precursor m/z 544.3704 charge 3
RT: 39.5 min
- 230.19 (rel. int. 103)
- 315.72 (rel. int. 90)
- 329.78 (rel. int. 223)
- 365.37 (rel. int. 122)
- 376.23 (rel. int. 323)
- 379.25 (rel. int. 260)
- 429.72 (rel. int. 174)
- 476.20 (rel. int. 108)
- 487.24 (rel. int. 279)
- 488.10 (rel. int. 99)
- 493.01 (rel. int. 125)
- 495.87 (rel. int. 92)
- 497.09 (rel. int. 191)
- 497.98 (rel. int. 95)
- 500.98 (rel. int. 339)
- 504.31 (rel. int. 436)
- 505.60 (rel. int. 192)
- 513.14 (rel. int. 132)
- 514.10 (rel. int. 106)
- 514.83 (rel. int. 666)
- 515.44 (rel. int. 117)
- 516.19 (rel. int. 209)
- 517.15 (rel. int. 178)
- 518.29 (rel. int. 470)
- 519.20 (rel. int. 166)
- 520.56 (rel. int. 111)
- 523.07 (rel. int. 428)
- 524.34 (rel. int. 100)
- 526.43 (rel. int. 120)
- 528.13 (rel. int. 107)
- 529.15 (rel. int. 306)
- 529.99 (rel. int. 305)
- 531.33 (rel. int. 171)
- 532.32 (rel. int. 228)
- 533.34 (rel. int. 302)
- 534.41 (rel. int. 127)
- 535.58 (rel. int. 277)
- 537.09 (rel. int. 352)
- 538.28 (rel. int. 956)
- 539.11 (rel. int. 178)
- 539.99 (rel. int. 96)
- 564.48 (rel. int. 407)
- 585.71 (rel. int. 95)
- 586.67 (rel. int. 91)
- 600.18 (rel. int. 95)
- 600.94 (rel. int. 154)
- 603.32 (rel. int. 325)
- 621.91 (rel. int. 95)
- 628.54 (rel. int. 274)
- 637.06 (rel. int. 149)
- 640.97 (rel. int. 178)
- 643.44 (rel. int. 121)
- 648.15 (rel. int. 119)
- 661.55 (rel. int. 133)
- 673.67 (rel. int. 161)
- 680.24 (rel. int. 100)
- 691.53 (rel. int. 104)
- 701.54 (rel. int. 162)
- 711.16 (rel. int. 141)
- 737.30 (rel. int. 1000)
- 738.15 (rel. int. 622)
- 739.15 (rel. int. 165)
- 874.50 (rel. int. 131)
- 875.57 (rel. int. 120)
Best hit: (tmt)-K(tmt)LISQVQK(tmt) (90%)
Molecular formula: C66[13C]12H138N15[15N]3O18
Share of listed intensity explained: 26%
Bonds covered: 4 of 7
From protein: Condensin-2 complex subunit D3 (NCAPD3, P42695)
Organism: Homo sapiens
Stretches of unproven order: L2-Q5
Annotated peaks:
- 230.19 (rel. int. 103) ?
- 315.72 (rel. int. 90) ?
- 329.78 (rel. int. 223) ?
- 365.37 (rel. int. 122) ?
- 376.23 (rel. int. 323) y1
- 379.25 (rel. int. 260) ?
- 429.72 (rel. int. 174) ?
- 476.20 (rel. int. 108) ?
- 487.24 (rel. int. 279) ?
- 488.10 (rel. int. 99) ?
- 493.01 (rel. int. 125) ?
- 495.87 (rel. int. 92) ?
- 497.09 (rel. int. 191) ?
- 497.98 (rel. int. 95) ?
- 500.98 (rel. int. 339) ?
- 504.31 (rel. int. 436) y2
- 505.60 (rel. int. 192) ?
- 513.14 (rel. int. 132) ?
- 514.10 (rel. int. 106) ?
- 514.83 (rel. int. 666) b5(2+)
- 515.44 (rel. int. 117) ?
- 516.19 (rel. int. 209) ?
- 517.15 (rel. int. 178) ?
- 518.29 (rel. int. 470) ?
- 519.20 (rel. int. 166) ?
- 520.56 (rel. int. 111) ?
- 523.07 (rel. int. 428) y7(2+)
- 524.34 (rel. int. 100) ?
- 526.43 (rel. int. 120) ?
- 528.13 (rel. int. 107) ?
- 529.15 (rel. int. 306) ?
- 529.99 (rel. int. 305) ?
- 531.33 (rel. int. 171) ?
- 532.32 (rel. int. 228) ?
- 533.34 (rel. int. 302) ?
- 534.41 (rel. int. 127) ?
- 535.58 (rel. int. 277) ?
- 537.09 (rel. int. 352) ?
- 538.28 (rel. int. 956) p-18(3+)
- 539.11 (rel. int. 178) ?
- 539.99 (rel. int. 96) ?
- 564.48 (rel. int. 407) b6(2+)
- 585.71 (rel. int. 95) ?
- 586.67 (rel. int. 91) ?
- 600.18 (rel. int. 95) ?
- 600.94 (rel. int. 154) ?
- 603.32 (rel. int. 325) y3
- 621.91 (rel. int. 95) ?
- 628.54 (rel. int. 274) b7(2+)
- 637.06 (rel. int. 149) ?
- 640.97 (rel. int. 178) ?
- 643.44 (rel. int. 121) ?
- 648.15 (rel. int. 119) ?
- 661.55 (rel. int. 133) ?
- 673.67 (rel. int. 161) ?
- 680.24 (rel. int. 100) ?
- 691.53 (rel. int. 104) ?
- 701.54 (rel. int. 162) ?
- 711.16 (rel. int. 141) ?
- 737.30 (rel. int. 1000) ?
- 738.15 (rel. int. 622) ?
- 739.15 (rel. int. 165) ?
- 874.50 (rel. int. 131) ?
- 875.57 (rel. int. 120) ?

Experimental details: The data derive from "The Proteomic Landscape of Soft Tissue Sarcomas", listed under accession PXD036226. The sample material stems from Homo sapiens. Proteolysis: trypsin. The instrument in this experiment was Orbitrap Fusion Lumos; ions were fragmented by CID. Fragment masses are of low resolution, good to about 0.5 m/z.